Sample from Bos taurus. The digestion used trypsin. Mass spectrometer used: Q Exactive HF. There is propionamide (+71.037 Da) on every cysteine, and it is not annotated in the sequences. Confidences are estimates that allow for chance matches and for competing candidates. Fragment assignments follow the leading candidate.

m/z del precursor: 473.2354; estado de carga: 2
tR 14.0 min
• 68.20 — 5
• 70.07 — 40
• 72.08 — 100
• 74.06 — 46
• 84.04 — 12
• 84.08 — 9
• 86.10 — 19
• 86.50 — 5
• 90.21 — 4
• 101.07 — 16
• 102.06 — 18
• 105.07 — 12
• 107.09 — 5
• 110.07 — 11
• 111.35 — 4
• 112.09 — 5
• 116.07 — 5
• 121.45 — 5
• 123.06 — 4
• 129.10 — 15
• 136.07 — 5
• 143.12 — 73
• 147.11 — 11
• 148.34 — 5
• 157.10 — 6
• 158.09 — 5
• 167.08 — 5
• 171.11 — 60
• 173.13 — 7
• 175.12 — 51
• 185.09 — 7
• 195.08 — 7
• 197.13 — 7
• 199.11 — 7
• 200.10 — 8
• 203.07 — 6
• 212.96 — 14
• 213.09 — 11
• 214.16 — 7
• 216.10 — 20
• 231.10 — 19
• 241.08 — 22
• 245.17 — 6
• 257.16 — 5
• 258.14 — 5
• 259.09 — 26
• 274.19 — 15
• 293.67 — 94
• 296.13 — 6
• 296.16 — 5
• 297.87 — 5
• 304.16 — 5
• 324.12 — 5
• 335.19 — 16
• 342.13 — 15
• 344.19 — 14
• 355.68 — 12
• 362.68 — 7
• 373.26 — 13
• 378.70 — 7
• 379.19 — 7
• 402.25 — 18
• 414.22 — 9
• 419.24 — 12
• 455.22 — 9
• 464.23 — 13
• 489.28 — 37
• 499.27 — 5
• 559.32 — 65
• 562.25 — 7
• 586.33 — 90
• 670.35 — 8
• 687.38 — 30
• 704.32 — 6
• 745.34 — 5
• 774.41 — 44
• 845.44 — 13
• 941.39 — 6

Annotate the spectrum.
70.07 = P immonium | 72.08 = V immonium | 74.06 = T immonium | 84.04 = E-18 immonium | 102.06 = a1 | 112.09 = R-17 immonium | 143.12 = int(AV-28) | 157.10 = int(PS-28) | 158.09 = y1-17 | 167.08 = int(PS-18) | 171.11 = int(AV) | 175.12 = y1 | 185.09 = int(PS) | 199.11 = int(TP) | 216.10 = int(SGA) | 231.10 = a2 | 241.08 = b2-18 | 257.16 = y2-17 | 259.09 = b2 | 274.19 = y2 | 293.67 = y6^2 | 335.19 = y7-18^2 | 342.13 = b3-18 | 344.19 = y7^2 | 402.25 = y4 | 464.23 = p-18^2 | 489.28 = y5 | 586.33 = y6 | 670.35 = y7-17 | 687.38 = y7

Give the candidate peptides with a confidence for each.
EETPSGAVR (confidence 99%)

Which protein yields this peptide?
RAB3 GTPase activating non-catalytic protein subunit 2 (RAB3GAP2, A0AAA9T768), residues 27 to 35.

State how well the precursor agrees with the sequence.
The deviation from the calculated m/z of 473.2354 is -0.1 ppm.

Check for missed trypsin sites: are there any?
No site was missed.

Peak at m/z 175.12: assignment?
For m/z 175.12, the assignment is y1: the last residue (R), charge 1+.